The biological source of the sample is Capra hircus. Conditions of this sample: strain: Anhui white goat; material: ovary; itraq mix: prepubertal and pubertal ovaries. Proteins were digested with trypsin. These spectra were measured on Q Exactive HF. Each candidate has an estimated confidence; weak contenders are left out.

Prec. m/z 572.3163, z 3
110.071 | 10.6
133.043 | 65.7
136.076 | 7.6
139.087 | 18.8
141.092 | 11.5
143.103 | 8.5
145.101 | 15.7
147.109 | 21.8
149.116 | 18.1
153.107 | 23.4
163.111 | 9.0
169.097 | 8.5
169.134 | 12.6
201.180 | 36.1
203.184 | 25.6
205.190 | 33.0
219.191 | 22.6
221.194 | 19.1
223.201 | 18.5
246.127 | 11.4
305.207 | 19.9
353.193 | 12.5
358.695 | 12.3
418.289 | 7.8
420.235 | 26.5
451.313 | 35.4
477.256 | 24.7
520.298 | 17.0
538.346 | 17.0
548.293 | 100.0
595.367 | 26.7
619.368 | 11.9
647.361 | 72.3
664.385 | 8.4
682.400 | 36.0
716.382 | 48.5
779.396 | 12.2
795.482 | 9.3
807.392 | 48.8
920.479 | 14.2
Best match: [iTRAQ8plex]-DGAVC[Carbamidomethyl]LLSGSK[iTRAQ8plex], high, 90%
Formula: C59[13C]14H127N19[15N]2O23S
Error: -16.0 ppm
Explained intensity: 55%
Cleavages seen: 10 of 10
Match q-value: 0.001
Order taken from the database: none
Fragment matches: {"451.31": "y1", "538.35": "y2", "595.37": "y3", "682.40": "y4", "795.48": "y5", "420.24": "b1", "477.26": "b2", "548.29": "b3", "647.36": "b4", "807.39": "b5", "920.48": "b6", "664.39": "y4-H2O", "520.30": "a3", "619.37": "a4", "779.40": "a5", "133.04": "C(cam) immonium"}